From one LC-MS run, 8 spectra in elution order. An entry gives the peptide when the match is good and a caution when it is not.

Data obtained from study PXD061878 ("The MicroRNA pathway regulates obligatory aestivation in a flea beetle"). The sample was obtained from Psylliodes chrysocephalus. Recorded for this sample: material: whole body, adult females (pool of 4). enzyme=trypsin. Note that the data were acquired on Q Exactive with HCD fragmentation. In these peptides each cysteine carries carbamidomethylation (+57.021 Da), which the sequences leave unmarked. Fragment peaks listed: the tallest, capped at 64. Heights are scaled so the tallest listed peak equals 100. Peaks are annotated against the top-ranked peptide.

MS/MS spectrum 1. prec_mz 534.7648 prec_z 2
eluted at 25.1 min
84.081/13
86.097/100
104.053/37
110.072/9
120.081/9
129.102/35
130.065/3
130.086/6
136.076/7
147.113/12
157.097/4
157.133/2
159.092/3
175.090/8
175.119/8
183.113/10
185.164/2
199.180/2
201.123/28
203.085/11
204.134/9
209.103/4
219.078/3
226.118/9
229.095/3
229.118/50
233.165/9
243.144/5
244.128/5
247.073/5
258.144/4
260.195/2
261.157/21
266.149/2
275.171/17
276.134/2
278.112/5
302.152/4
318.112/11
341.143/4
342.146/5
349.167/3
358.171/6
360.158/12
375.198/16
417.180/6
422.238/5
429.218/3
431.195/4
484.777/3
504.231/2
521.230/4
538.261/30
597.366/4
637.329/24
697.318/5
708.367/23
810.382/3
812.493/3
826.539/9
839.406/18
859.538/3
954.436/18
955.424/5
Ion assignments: none made
Potential peptides: unknown

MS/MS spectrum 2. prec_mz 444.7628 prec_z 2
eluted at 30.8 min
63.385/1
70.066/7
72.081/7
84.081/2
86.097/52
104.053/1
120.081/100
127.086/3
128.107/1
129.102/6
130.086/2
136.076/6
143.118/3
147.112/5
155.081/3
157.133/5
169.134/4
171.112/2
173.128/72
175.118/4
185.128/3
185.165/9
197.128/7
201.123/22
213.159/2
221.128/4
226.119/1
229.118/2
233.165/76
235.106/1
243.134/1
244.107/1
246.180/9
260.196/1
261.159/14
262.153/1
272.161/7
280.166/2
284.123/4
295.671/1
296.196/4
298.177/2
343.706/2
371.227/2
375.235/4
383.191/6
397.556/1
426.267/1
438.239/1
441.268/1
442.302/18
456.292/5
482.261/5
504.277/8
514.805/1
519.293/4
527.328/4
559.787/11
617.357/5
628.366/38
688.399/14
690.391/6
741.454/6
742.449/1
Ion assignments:
imm. L/I	86.097
a2	173.128
y1	175.118
b2	201.123
y2	262.153
b3	272.161
y3	375.235
y4	504.277
y5	617.357
y6	688.399
Potential peptides:
#1 SIALEISR 0.80
#2 FLGEPVVK 0.05

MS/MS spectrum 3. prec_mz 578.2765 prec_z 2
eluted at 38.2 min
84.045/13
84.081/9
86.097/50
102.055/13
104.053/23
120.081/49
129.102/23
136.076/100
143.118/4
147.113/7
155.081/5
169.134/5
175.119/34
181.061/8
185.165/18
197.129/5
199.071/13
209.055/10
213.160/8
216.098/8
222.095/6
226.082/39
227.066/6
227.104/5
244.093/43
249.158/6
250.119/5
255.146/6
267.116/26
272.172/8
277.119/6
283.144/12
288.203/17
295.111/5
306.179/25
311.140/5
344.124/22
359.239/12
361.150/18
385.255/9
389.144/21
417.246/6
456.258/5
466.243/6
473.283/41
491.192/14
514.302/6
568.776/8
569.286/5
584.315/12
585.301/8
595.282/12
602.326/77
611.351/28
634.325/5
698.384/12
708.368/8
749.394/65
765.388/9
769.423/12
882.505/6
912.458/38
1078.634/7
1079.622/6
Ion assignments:
imm. E-H2O	84.045
imm. L/I	86.097
a1	102.055
imm. F	120.081
imm. Y	136.076
y1	175.119
a2	216.098
b2-H2O	226.082
b2-NH3	227.066
b2	244.093
int(FE)	277.119
int(YF-CO)	283.144
y2	288.203
int(YF)	311.140
y3	359.239
b3-H2O	389.144
y4-NH3	456.258
y4	473.283
y5-H2O	584.315
y5-NH3	585.301
y5	602.326
y6	749.394
y7	912.458
Potential peptides:
#1 ENYFENALR 0.99
Intensity explained: 61%
Order not fixed by the main ion series: E1-N2

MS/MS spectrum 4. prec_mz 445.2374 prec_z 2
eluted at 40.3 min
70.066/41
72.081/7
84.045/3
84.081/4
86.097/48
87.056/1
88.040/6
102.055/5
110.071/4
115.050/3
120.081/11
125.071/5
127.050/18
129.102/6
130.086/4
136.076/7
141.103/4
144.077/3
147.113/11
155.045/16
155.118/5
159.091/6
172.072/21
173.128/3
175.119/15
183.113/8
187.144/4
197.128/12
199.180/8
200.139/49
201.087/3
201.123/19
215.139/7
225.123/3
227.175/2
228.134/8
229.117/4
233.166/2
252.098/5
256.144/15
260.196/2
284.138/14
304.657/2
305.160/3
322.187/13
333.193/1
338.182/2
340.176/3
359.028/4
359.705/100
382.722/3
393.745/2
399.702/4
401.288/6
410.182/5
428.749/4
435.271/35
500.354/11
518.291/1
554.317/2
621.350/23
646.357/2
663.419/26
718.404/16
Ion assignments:
imm. P	70.066
imm. L/I	86.097
imm. N	87.056
imm. F	120.081
a2	144.077
b2-NH3	155.045
imm. W	159.091
b2	172.072
y1	175.119
b3-NH3	252.098
int(PW-CO)	256.144
int(PW)	284.138
y2-NH3	305.160
y2	322.187
y5++	359.705
y3	435.271
y4	621.350
y5	718.404
Potential peptides:
#1 GNPWLFR 0.90
Intensity explained: 56%
Order not fixed by the main ion series: G1-N2

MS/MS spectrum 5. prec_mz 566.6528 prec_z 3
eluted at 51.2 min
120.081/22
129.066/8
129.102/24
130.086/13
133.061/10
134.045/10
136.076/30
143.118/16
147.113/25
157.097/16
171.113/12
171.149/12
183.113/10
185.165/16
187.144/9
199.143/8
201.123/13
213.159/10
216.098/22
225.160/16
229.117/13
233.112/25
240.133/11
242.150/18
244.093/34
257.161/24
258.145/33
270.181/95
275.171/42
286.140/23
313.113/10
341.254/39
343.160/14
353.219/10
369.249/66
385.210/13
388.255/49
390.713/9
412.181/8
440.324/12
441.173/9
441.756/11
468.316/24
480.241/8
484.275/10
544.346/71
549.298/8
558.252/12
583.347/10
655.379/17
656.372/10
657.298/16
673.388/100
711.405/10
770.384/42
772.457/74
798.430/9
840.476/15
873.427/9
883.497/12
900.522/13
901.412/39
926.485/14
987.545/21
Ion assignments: none made
Potential peptides: not identified

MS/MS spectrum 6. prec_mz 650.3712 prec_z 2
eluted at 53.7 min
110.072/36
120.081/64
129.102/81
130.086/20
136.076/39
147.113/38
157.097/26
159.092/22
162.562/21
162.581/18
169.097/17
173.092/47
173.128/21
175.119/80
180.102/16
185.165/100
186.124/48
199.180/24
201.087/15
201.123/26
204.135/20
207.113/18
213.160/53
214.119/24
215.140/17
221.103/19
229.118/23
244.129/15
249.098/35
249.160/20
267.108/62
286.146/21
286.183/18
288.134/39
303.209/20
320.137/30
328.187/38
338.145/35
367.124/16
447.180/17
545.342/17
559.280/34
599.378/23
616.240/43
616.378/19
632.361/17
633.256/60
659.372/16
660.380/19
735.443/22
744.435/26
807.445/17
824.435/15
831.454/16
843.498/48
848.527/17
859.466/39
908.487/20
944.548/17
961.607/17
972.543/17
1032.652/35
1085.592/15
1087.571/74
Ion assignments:
y1	175.119
a2	185.165
b2	213.160
b3	328.187
y5	545.342
y6	616.378
y7	744.435
y8	859.466
y9	972.543
y10	1087.571
Potential peptides:
#1 VIDLDQASLGLR 0.90
Intensity explained: 24%
Order not fixed by the main ion series: V1-I2, S8-L11

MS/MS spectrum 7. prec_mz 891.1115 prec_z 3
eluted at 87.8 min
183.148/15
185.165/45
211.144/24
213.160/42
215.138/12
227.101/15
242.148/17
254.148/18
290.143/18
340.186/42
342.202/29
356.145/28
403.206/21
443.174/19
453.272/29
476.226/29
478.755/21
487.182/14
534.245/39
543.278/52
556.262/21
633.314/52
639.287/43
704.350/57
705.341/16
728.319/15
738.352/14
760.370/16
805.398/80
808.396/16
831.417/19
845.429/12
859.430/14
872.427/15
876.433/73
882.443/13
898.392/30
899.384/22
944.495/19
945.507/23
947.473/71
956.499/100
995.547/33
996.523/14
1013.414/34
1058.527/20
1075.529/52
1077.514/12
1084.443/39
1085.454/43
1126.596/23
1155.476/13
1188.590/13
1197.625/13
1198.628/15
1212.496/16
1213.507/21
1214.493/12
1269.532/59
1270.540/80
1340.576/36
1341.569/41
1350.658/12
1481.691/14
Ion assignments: none made
Potential peptides: unidentified

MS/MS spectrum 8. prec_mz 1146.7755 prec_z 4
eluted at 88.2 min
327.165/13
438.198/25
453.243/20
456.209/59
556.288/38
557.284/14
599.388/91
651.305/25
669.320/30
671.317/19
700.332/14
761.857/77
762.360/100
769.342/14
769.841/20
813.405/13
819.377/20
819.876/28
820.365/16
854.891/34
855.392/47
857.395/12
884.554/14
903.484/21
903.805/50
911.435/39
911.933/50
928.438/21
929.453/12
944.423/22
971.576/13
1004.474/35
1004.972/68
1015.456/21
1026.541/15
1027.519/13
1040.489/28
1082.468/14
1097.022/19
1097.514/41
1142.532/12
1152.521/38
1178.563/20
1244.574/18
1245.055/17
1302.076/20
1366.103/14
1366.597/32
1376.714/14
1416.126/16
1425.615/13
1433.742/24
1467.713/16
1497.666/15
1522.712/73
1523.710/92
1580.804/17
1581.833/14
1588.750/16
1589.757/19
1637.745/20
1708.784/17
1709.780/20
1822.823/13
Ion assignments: none made
Potential peptides: unknown